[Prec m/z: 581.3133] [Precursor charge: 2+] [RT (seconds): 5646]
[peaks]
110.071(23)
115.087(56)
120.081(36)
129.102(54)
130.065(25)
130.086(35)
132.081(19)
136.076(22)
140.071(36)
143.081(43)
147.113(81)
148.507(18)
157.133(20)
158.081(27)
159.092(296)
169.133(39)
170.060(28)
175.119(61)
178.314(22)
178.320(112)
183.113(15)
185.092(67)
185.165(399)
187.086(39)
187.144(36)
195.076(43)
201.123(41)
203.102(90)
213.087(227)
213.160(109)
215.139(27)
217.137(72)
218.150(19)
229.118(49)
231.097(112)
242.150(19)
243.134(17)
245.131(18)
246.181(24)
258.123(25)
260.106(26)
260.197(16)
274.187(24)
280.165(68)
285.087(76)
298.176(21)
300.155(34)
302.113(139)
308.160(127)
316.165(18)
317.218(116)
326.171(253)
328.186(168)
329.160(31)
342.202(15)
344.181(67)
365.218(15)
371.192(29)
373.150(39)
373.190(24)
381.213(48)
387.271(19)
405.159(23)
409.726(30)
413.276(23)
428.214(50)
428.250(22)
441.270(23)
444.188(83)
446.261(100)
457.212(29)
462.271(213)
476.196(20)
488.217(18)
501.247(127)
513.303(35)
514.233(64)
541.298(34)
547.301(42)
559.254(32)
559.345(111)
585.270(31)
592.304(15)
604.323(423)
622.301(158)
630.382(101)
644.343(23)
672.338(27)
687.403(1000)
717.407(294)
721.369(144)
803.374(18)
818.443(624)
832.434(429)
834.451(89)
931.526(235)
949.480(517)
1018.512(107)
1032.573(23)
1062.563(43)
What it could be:
  ETLMGAIEGIK, very strong, 99%
Modifications: none; Chemical formula: C50H88N12O17S; Precursor mass error: +0.8 ppm; Observed mass: 1160.612 Da; Order not fixed by the main ion series: none
Marked peaks:
687.403  y7
818.443  y8
326.171  b3-H2O
931.526  y9
213.087  b2-H2O
317.218  y3
231.097  b2
559.345  y5
630.382  y6
446.261  y4
203.102  a2
147.113  y1
344.181  b3
514.233  b5-H2O
129.102  y1-H2O
130.086  y1-NH3
300.155  internal IEG
585.270  b6-H2O
409.726  y8++
457.212  b4-H2O
371.192  internal GAIE
260.106  internal MGA
373.190  internal LMGA
1032.573  y10
428.250  y4-H2O
242.150  internal GAI
260.197  y2
Probable second peptide in the scan: VIDLVC[Carbamidomethyl]PFAK (2+), giving b2 213.160, y2 218.150, b3 328.186, y3 365.218, b4 441.270, y4 462.271, y5 622.301, y6 721.369, y7 834.451, y8 949.480, y9 1062.563

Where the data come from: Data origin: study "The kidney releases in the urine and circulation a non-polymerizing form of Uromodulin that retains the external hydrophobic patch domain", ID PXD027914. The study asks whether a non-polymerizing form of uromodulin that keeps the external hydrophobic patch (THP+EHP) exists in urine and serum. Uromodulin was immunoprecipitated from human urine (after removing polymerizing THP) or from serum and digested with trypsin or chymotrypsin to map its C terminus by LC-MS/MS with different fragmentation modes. The sample: organism: Homo sapiens; method: Orbitrap Fusion Lumos, trypsin digest, EThcD. Protein digestion was performed with trypsin. Fragmentation technique: HCD.